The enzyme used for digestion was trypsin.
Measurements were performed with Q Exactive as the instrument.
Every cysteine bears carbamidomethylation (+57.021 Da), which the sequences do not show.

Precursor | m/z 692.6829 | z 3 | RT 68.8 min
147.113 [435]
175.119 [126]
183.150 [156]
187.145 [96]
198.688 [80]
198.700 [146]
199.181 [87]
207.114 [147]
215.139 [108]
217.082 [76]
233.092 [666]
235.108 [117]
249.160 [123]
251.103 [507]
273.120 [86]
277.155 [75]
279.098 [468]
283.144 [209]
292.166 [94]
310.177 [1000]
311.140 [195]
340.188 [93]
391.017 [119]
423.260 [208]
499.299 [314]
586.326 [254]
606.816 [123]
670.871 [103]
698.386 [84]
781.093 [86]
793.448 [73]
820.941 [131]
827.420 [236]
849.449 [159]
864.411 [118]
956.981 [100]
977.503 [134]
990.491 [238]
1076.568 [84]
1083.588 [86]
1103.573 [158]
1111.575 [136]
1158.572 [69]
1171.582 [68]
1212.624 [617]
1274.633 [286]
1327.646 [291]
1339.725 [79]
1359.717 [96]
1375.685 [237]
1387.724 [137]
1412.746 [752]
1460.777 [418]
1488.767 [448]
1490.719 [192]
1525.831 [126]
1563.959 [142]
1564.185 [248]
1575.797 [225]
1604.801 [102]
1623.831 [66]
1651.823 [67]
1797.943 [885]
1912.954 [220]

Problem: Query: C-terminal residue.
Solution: That is lysine (K).

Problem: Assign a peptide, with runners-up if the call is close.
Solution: {"YDTGNIEADRLLEYIYK": "99%"}

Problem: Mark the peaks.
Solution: 147.113 y1; 251.103 a2; 273.120 int. TGN; 279.098 b2; 292.166 y2-H2O; 310.177 y2; 423.260 y3; 586.326 y4; 956.981 y16++; 1412.746 y11; 1490.719 b13; 1525.831 y12; 1797.943 y15; 1912.954 y16

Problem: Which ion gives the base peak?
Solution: The ion y2 accounts for m/z 310.177: the last 2 residues (YK), charge 1+.

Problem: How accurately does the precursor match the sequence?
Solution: Error +2.8 ppm vs. calculated m/z 692.6810.